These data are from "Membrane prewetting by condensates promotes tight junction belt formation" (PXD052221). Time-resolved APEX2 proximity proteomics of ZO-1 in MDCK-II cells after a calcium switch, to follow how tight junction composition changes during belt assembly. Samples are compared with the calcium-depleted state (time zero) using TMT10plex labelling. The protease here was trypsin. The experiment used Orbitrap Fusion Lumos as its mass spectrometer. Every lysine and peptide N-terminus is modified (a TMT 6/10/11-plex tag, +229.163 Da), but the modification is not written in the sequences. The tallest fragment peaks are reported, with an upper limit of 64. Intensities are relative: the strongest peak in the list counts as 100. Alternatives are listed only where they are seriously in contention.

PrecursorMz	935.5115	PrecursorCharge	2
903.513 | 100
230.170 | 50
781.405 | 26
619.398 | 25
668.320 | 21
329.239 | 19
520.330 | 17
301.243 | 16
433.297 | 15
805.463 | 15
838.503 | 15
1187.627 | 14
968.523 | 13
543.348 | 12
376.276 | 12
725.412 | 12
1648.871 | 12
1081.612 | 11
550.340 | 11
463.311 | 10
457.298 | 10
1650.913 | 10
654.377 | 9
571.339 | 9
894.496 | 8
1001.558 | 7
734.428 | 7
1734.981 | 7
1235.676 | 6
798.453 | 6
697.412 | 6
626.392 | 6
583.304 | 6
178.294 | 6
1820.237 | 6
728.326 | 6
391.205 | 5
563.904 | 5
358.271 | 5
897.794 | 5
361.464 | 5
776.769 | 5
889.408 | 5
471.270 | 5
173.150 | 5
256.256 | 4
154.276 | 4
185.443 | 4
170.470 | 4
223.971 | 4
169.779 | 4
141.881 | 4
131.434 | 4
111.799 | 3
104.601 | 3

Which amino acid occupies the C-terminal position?
Lysine, i.e. K.

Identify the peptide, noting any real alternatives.
VQNM[+15.9949]ALYADVSGK, probability 99%

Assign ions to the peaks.
376.276 = y1+; 433.297 = y2+; 520.330 = y3+; 619.398 = y4+; 734.428 = y5+; 805.463 = y6+; 968.523 = y7+; 1081.612 = y8+; 329.239 = b1+; 457.298 = b2+; 571.339 = b3+; 654.377 = b4-CH4SO+; 725.412 = b5-CH4SO+; 838.503 = b6-CH4SO+; 1001.558 = b7-CH4SO+; 1187.627 = b9-CH4SO+; 301.243 = a1+; 543.348 = a3+; 903.513 = prec-CH4SO++; 230.170 = cleaved tag

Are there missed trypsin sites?
None present.